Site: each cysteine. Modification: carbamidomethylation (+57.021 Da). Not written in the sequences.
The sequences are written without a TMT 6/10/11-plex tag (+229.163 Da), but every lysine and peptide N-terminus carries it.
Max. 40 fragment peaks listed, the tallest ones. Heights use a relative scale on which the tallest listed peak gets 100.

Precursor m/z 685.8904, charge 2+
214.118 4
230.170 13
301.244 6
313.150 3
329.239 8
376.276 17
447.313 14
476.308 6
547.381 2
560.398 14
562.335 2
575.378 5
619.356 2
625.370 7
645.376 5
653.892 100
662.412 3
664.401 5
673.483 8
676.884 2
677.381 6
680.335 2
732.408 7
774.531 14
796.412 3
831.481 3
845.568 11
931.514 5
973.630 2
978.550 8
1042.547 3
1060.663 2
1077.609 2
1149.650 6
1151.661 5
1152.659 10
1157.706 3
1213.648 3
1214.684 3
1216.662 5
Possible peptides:
* VFVSM[Oxidation]ADK [confident]
Theoretical neutral mass: 1369.7681 Da
Mass error: -1.4 ppm
Bond coverage: 6 of 7
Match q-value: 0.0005
Protein: Carbamoyl phosphate synthase arginine-specific large chain, chloroplastic (CHLRE_08g358580v5, A0A2K3DGA4)
Residues the ladder does not order: A6-D7
Interpreted peaks: 230.17: intact tag; 301.24: a1; 329.24: b1; 376.28: y1; 476.31: b2; 547.38: a3; 562.34: y3; 575.38: b3; 645.38: y4-CH4SO; 653.89: precursor-CH4SO^2; 662.41: b4; 676.88: precursor-H2O^2; 677.38: precursor-NH3^2; 732.41: y5-CH4SO; 796.41: y5; 831.48: y6-CH4SO; 931.51: b7-CH4SO; 978.55: y7-CH4SO; 1042.55: y7

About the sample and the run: Species: Chlamydomonas reinhardtii. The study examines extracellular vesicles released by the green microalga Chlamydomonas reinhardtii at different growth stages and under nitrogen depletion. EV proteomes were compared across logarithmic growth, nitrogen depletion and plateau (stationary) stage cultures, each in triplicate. Conditions of this sample: material: extracellular vesicles from culture medium. The enzyme used for digestion was trypsin. Instrument used: Orbitrap Fusion. Fragmentation used: HCD.